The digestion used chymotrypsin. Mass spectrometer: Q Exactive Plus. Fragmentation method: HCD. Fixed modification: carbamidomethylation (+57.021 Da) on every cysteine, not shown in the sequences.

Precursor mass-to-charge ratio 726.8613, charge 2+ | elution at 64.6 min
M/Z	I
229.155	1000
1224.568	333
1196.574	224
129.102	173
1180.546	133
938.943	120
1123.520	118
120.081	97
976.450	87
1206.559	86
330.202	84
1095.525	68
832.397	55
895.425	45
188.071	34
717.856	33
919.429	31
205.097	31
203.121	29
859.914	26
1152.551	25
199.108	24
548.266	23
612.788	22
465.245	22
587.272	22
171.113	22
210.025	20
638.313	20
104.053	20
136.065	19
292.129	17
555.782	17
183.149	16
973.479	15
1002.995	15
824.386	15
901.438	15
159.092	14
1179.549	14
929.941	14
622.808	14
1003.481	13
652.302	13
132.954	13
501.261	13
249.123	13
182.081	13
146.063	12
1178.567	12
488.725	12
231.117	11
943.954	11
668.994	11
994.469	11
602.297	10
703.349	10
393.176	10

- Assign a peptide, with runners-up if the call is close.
  MVNRTTESGFTPL
Est. probability: 99%

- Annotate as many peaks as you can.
  Imm-M	104.053
Imm-F	120.081
internal-TP-CO	171.113
internal-TP	199.108
a2	203.121
internal-GF	205.097
y2	229.155
b2	231.117
internal-FT	249.123
internal-SGF	292.129
y3	330.202
internal-SGFT	393.176
b9 2+	488.725
b4	501.261
b11 2+	612.788
b12-H2O 2+	652.302
b6	703.349
precursor-H2O 2+	717.856
b7	832.397
b8	919.429
b9	976.450
a10	1095.525
b10	1123.520
a11	1196.574
b11-H2O	1206.559
b11	1224.568

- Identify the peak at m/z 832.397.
  The ion b7 gives the peak at m/z 832.397; it corresponds to the first 7 residues (MVNRTTE), charge 1+.

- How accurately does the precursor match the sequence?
  From the calculated m/z, 726.8612, an error of +0.1 ppm follows.

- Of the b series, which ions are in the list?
  b2, b4, b6, b7, b8, b9, b10 and b11.